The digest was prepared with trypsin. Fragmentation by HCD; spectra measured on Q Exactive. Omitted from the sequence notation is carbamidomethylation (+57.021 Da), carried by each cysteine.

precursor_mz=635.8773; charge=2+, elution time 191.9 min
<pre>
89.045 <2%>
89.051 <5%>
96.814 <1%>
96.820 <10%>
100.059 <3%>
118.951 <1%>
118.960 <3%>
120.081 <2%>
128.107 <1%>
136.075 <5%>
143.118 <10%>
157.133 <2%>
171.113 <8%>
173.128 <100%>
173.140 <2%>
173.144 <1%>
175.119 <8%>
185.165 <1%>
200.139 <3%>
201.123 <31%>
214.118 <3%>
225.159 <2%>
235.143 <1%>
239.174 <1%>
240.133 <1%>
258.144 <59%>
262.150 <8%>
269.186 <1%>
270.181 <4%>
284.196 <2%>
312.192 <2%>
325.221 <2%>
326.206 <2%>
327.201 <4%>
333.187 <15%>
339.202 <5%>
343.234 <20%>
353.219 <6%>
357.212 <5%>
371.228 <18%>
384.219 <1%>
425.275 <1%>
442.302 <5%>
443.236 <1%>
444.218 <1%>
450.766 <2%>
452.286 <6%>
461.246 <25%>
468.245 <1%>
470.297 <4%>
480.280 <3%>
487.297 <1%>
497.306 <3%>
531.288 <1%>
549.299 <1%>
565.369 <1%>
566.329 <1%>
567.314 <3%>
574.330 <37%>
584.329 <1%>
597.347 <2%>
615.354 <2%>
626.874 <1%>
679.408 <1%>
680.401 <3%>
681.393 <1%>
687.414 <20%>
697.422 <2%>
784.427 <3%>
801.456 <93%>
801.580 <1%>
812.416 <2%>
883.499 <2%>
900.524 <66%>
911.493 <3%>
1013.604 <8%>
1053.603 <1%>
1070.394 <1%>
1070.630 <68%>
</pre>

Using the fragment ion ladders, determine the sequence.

The precursor is at m/z 635.8773, its charge is 2+, and its neutral mass is 1269.740 Da.

The y series goes from the C-terminus, and its starting value is water plus a proton (19.018):
y1 175.119: +156.101 = R
y2 262.150: +87.031 = S
y3 333.187: +71.037 = A
y4 461.246: +128.059 = Q
y5 574.330: +113.084 = L/I
y6 687.414: +113.084 = L/I
y7 801.456: +114.042 = N
y8 900.524: +99.068 = V
y9 1013.604: +113.080 = L/I
y10 1070.630: +57.026 = G
From the last y ion to the intact peptide (MH+): 200.12 = tentatively L/I + S, or T + V, order unknown

b series, N-terminal residue first, counted from a proton (1.007):
b2 201.123: +200.116 = tentatively L/I + S, or T + V, order unknown
b3 258.144: +57.021 = G
b4 371.228: +113.084 = L/I
b5 470.297: +99.069 = V
b7 697.422: +227.125 = tentatively A + R, or L/I + N, or Q + V, order unknown

So far the sequence reads [200.116 Da]GLVNLLQASR, with masses in place of the unread parts. Any L could be I.

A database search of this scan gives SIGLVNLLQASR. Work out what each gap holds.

200.116 = SI (calculated 200.116)
Peptide mass: 1269.740 Da (calculated).

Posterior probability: 99%
Fragment annotation: 143.12 (int. IG-28), 171.11 (int. IG), 173.13 (a2), 175.12 (y1), 201.12 (b2), 214.12 (int. VN), 240.13 (b3-18), 258.14 (b3), 262.15 (y2), 270.18 (int. GLV), 284.20 (int. IGL), 327.20 (int. LVN), 333.19 (y3), 343.23 (a4), 353.22 (b4-18), 371.23 (b4), 442.30 (a5), 443.24 (y4-18), 444.22 (y4-17), 450.77 (y8^2), 452.29 (b5-18), 461.25 (y4), 470.30 (b5), 566.33 (b6-18), 567.31 (b6-17), 574.33 (y5), 626.87 (prec-18^2), 679.41 (b7-18), 680.40 (b7-17), 687.41 (y6), 697.42 (b7), 784.43 (y7-17), 801.46 (y7), 883.50 (y8-17), 900.52 (y8), 1013.60 (y9), 1053.60 (y10-17), 1070.63 (y10)